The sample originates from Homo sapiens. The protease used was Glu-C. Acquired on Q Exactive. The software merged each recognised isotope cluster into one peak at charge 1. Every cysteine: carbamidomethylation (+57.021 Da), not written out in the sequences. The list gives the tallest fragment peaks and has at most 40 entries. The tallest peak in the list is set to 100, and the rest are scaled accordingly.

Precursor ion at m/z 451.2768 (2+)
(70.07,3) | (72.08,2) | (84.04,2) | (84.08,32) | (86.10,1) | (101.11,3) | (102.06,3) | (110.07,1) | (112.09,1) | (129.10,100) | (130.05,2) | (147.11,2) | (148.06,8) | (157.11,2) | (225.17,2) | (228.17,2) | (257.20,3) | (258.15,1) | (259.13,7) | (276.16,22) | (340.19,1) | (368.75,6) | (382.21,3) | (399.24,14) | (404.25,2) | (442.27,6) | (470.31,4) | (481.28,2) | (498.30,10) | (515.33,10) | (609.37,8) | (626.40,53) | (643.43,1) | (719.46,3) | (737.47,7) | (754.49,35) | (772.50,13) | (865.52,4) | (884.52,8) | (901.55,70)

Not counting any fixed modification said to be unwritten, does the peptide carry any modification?
No, none to report.

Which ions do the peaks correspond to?
| m/z | ion |
|---|---|
| 72.08 | imm(V) |
| 84.04 | imm(E-H2O) |
| 84.08 | imm(K-NH3) |
| 86.10 | imm(L/I) |
| 101.11 | imm(K) |
| 102.06 | imm(E) |
| 112.09 | imm(R-NH3) |
| 130.05 | y1-H2O |
| 148.06 | y1 |
| 228.17 | int VK |
| 257.20 | int KK |
| 258.15 | y2-H2O |
| 259.13 | y2-NH3 |
| 276.16 | y2 |
| 368.75 | b6-H2O^2 |
| 382.21 | b3-NH3 |
| 399.24 | b3 |
| 404.25 | y3 |
| 442.27 | p-H2O^2 |
| 470.31 | a4 |
| 481.28 | b4-NH3 |
| 498.30 | b4 |
| 609.37 | b5-NH3 |
| 626.40 | b5 |
| 737.47 | b6-NH3 |
| 754.49 | b6 |
| 901.55 | p |

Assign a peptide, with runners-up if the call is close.
1. RLEVKKE	0.99

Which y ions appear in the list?
y1, y2 and y3.

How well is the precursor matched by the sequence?
Using the theoretical m/z of 451.2769, one obtains an error of -0.2 ppm.

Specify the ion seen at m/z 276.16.
The peak at m/z 276.16 is y2: the last 2 residues (KE), charge 1+.